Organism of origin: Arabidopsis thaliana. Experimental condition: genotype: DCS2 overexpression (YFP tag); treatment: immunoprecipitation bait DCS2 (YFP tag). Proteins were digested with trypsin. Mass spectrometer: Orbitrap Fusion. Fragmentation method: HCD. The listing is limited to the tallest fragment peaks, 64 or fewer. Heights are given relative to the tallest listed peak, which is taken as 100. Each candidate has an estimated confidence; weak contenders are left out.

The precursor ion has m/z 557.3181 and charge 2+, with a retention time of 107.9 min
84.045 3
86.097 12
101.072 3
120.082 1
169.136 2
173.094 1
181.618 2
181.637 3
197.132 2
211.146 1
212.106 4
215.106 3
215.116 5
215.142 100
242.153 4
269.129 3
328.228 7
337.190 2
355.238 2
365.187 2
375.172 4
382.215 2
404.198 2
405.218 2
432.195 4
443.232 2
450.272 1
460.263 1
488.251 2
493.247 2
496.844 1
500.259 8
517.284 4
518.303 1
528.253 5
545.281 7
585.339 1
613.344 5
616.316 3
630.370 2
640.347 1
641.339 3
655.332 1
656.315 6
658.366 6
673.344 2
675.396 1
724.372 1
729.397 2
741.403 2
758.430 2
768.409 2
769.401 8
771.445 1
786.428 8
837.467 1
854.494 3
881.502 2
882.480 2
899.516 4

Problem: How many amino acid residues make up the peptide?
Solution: A total of 10 residues.

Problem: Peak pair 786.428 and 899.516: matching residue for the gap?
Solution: The match is leucine or isoleucine (L/I): gap 113.088, residue mass 113.084.

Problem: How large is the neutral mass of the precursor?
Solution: A neutral mass of 1112.622 Da follows from (m/z − 1.00728) × 2.

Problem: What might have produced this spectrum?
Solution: LGPNYLQLPV
Probability correct: 0.99
Competing matches: none close

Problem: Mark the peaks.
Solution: 84.045 [immonium Q-NH3]; 86.097 [immonium L/I]; 101.072 [immonium Q]; 197.132 [y2-H2O]; 211.146 [int(LP)]; 212.106 [int(PN)]; 215.142 [y2]; 242.153 [int(LQ)]; 269.129 [int(GPN)]; 328.228 [y3]; 355.238 [int(LQL)]; 365.187 [b4-NH3]; 375.172 [int(PNY)]; 382.215 [b4]; 405.218 [int(YLQ)]; 432.195 [int(GPNY)]; 517.284 [a5]; 518.303 [int(YLQL)]; 528.253 [b5-NH3]; 545.281 [b5]; 616.316 [int(PNYLQ)]; 630.370 [a6]; 641.339 [b6-NH3]; 658.366 [b6]; 758.430 [a7]; 768.409 [b7-H2O]; 769.401 [b7-NH3]; 786.428 [b7]; 881.502 [b8-H2O]; 882.480 [b8-NH3]; 899.516 [b8]